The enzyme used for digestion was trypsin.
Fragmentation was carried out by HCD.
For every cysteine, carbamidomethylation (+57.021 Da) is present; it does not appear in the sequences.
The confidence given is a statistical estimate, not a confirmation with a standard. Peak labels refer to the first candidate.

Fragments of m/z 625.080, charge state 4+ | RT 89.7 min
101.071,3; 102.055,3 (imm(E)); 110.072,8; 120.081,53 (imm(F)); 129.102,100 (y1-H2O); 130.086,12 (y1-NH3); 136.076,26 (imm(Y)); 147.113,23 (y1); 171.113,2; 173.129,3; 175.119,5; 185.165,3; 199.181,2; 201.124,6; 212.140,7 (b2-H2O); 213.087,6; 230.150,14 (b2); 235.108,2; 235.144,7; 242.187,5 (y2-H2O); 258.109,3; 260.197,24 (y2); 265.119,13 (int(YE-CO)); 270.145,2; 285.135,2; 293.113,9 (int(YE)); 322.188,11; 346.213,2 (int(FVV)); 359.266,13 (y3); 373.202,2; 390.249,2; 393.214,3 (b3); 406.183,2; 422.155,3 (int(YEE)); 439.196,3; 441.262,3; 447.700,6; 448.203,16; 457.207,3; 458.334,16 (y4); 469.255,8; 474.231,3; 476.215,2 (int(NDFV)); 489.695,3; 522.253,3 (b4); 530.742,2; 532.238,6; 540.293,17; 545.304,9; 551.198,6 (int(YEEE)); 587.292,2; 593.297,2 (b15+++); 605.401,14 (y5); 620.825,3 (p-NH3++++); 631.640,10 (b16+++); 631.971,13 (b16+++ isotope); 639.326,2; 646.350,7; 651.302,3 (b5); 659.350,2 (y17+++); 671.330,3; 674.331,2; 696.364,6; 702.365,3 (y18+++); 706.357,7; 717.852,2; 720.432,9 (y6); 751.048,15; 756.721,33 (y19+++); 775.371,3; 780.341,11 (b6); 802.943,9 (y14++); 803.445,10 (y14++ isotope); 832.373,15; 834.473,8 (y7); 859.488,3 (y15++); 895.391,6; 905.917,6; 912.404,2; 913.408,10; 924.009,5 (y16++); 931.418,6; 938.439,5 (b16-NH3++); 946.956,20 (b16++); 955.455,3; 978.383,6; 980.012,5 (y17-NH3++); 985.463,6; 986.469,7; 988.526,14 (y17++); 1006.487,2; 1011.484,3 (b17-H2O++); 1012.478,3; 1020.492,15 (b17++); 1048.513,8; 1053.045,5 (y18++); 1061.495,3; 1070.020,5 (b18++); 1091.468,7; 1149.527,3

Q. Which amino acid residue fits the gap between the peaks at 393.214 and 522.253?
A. The difference is 129.039, which corresponds to glutamate (E), residue mass 129.043.

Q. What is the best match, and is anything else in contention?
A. TKYEEEINKRTAAENDFVVLK (99%)

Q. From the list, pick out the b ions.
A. b2, b3, b4, b5, b6, b15, b16, b17 and b18.

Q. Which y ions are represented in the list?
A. y1, y2, y3, y4, y5, y6, y7, y14, y15, y16, y17, y18 and y19.

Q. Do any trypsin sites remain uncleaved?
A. 3: after K2, K9 and R10.

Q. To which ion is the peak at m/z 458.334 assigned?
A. m/z 458.334 is y4: the last 4 residues (VVLK), charge 1+.